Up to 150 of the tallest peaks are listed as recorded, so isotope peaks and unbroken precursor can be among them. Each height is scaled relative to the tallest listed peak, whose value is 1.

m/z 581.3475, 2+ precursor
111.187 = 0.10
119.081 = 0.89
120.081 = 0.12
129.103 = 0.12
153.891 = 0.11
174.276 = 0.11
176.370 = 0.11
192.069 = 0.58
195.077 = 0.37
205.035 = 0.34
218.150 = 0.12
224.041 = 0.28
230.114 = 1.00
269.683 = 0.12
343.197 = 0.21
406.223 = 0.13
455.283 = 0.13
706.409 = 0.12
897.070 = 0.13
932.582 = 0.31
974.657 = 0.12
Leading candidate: TQLILDIFAK (fairly high, 90%)
Calculated monoisotopic mass: 1160.6805 Da | Matched intensity: 36% | Backbone bonds with an ion: 4 of 9 | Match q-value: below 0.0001 | Neutral mass: 1160.680 Da
Peak identities:
ion	m/z
b2	230.114
y8	932.582
b3	343.197
y6	706.409
y1-18	129.103
y2	218.150
immonium F	120.081

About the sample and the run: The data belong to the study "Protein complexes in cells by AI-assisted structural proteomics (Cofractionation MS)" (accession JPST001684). Derived from Bacillus subtilis subsp. subtilis str. 168. Protease for the digest: trypsin. Spectra were acquired on Q Exactive.